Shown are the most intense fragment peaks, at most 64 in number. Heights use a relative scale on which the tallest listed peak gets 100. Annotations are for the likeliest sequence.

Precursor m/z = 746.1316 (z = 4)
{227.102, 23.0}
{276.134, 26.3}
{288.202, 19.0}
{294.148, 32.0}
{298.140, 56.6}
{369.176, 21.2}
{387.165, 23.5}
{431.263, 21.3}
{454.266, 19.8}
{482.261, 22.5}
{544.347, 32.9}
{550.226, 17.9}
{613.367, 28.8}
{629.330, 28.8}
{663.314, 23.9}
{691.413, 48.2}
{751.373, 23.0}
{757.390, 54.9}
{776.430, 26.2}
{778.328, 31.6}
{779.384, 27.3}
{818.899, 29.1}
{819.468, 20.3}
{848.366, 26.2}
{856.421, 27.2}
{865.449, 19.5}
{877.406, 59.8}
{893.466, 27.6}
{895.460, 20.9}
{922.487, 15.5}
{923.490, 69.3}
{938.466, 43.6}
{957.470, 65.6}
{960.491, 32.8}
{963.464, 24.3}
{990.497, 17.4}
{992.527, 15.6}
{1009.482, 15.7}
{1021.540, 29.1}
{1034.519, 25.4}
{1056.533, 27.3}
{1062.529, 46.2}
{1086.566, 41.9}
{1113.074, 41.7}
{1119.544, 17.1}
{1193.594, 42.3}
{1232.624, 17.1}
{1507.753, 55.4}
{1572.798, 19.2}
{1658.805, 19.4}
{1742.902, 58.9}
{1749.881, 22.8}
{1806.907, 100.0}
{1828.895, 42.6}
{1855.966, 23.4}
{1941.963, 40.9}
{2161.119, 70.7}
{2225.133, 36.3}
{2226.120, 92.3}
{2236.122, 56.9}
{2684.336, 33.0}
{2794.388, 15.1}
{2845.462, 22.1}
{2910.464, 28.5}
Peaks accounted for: none made
ID: none found

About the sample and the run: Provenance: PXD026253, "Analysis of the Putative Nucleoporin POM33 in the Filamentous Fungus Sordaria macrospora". The sample analysed here came from Sordaria macrospora. The sample: material: mycelium; medium: biomalt maize medium (BMM), liquid; time: 3 days growth; extract: anti-TagRFP-T pulldown, in-gel tryptic digest. Digestion: trypsin. Which instrument? Q Exactive HF. Multiply charged fragments may be listed at their singly charged m/z, since the data were charge-deconvoluted.